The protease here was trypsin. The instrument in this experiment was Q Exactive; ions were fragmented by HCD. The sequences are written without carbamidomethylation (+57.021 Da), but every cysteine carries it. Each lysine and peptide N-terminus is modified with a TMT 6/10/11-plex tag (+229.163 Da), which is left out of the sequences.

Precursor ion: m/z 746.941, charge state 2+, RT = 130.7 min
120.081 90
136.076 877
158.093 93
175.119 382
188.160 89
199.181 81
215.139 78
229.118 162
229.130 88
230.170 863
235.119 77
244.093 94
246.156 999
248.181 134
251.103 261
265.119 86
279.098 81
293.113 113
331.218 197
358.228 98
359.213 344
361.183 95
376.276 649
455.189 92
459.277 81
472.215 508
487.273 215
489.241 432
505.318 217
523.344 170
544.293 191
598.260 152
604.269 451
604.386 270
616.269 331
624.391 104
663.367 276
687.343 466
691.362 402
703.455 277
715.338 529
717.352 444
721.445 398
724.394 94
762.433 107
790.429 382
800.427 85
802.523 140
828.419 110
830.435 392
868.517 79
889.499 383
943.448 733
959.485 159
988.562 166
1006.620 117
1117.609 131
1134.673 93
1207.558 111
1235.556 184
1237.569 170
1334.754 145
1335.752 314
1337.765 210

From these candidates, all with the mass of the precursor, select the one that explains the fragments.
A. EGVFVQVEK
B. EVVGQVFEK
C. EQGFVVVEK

Which one? C, EQGFVVVEK. Matched ions (b and y): 8 for A, 6 for B and 15 for C.

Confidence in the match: 0.99
What each peak is:
m/z 120.081: immonium F
m/z 230.170: intact tag
m/z 331.218: a1+
m/z 359.213: b1+
m/z 376.276: y1+
m/z 459.277: a2+
m/z 487.273: b2+
m/z 505.318: y2+
m/z 544.293: b3+
m/z 604.386: y3+
m/z 663.367: a4+
m/z 691.362: b4+
m/z 703.455: y4+
m/z 762.433: a5+
m/z 790.429: b5+
m/z 802.523: y5+
m/z 889.499: b6+
m/z 988.562: b7+
m/z 1006.620: y7+
m/z 1117.609: b8+
m/z 1134.673: y8+